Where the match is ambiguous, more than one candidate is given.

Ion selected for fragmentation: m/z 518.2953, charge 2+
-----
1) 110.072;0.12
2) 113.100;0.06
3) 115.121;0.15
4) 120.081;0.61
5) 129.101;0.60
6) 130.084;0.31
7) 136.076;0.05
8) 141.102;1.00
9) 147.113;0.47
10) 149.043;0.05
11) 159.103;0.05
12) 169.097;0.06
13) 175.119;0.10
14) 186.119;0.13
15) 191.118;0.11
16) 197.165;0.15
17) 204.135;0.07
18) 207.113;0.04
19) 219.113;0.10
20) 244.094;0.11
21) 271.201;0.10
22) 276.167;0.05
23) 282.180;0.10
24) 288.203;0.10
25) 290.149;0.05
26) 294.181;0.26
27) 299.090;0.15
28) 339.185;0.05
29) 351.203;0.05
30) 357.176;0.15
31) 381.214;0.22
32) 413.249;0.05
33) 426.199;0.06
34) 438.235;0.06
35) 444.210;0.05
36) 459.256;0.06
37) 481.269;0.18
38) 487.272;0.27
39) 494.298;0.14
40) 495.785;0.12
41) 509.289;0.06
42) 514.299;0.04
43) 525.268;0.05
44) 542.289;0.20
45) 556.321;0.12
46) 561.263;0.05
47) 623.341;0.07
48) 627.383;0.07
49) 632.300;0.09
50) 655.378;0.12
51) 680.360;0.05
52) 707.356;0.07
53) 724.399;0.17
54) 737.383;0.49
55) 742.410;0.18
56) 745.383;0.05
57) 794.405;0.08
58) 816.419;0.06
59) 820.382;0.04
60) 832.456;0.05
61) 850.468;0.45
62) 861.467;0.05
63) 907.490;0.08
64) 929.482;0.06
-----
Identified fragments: 120.081: Imm-F, 129.101: y1-H2O, 130.084: y1-NH3, 147.113: y1, 244.094: int NE, 282.180: b2-NH3, 294.181: y2, 357.176: int LNE, 381.214: y3, 413.249: b3, 444.210: int NELS, 494.298: y4, 509.289: p-H2O 2+, 514.299: a4, 525.268: b4-NH3, 542.289: b4, 623.341: y5, 627.383: a5, 655.378: b5, 724.399: b6-H2O, 737.383: y6, 742.410: b6, 832.456: y7-H2O, 850.468: y7
Proposed peptides:
1) (cam)-KLNELSFK (tentative, 45%)
2) K(cam)LNELSFK (doubtful, 30%)
The site of the modification is ambiguous.

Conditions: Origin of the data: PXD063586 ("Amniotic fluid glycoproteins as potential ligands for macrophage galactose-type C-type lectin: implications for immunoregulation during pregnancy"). Organism(s): Homo sapiens. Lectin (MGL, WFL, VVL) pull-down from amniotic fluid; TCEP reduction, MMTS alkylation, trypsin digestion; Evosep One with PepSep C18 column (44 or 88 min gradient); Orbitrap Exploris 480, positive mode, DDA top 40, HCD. Sample conditions: material: amniotic fluid. The digestion used trypsin. Analysis was carried out on Orbitrap Exploris 480.